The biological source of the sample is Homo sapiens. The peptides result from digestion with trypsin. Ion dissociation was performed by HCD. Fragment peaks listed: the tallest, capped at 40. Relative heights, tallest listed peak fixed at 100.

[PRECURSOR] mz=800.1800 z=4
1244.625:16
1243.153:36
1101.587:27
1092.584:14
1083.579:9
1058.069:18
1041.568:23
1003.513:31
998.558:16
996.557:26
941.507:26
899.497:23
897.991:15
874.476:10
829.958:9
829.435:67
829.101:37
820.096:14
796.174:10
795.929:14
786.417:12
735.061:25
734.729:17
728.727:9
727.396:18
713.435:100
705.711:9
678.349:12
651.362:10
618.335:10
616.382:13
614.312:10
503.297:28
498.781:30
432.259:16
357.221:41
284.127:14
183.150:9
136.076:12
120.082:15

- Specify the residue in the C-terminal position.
  Arginine, symbol R.

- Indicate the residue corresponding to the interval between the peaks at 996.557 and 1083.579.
  The match is serine (S): gap 87.022, residue mass 87.032.

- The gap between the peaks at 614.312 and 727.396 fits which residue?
  The gap is 113.084, which matches leucine or isoleucine (L/I), residue mass 113.084.

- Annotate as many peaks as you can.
  y7 713.435; b22^3+i 829.435; y7^2 357.221; b22^3 829.101; b22^2 1243.153; b8 1003.513; y10^2 498.781; y5 503.297; b19^2 1101.587; y10 996.557; y18^2 941.507; b19^3+i 735.061; y20^2 1041.568; y9 899.497; b18^2 1058.069; b6 727.396; b19^3 734.729; y4 432.259; y17^2 897.991; immonium F 120.082; parent-NH3^4 795.929; b19-H2O^2 1092.584; int. PGE 284.127; y6 616.382; immonium Y 136.076; b17^3 651.362; b16^3 618.335; parent-NH3^4+i 796.174; b5 614.312; b7 874.476; b18^3 705.711; y11 1083.579

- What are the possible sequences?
  [+42.0106]-MGRVQLFEISLSHGRVVYSPGEPLAGTVR
Probability: 0.99
Alternative assignments: none